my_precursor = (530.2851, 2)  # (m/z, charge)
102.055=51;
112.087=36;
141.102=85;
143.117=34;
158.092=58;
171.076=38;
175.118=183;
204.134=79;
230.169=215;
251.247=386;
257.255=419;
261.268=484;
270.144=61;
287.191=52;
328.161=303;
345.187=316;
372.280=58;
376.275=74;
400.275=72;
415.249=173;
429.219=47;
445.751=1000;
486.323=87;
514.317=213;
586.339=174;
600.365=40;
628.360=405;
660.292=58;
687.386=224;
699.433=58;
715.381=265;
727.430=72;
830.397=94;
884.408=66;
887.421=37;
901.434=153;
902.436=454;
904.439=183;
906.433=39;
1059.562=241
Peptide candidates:
  [+229.1629]-GLEGEP[+15.9949]GR (70%)
  none of these (30%)
Fragment assignments:
102.055=51 = imm E;
112.087=36 = imm R-NH3;
141.102=85 = ?;
143.117=34 = ?;
158.092=58 = y_1-NH3;
171.076=38 = ?;
175.118=183 = y_1;
204.134=79 = ?;
230.169=215 = whole tag;
251.247=386 = ?;
257.255=419 = ?;
261.268=484 = ?;
270.144=61 = ?;
287.191=52 = b_1;
328.161=303 = y_3-NH3;
345.187=316 = y_3;
372.280=58 = a_2;
376.275=74 = ?;
400.275=72 = b_2;
415.249=173 = ?;
429.219=47 = ?;
445.751=1000 = ?;
486.323=87 = ?;
514.317=213 = ?;
586.339=174 = b_4;
600.365=40 = ?;
628.360=405 = ?;
660.292=58 = y_6;
687.386=224 = a_5;
699.433=58 = ?;
715.381=265 = b_5;
727.430=72 = ?;
830.397=94 = ?;
884.408=66 = ?;
887.421=37 = ?;
901.434=153 = ?;
902.436=454 = ?;
904.439=183 = ?;
906.433=39 = ?;
1059.562=241 = precursor

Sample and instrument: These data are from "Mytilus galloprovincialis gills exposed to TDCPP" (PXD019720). The sample derives from Mytilus galloprovincialis. Sample details: run type: fraction series; material: gills; mixed conditions: control, solvent control (acetone) and TDCPP 10 µg/L at 7 and 28 days; extract: high pH reversed-phase peptide fraction; fraction: fraction 1. Protease for the digest: trypsin. Instrument of acquisition: LTQ Orbitrap Elite.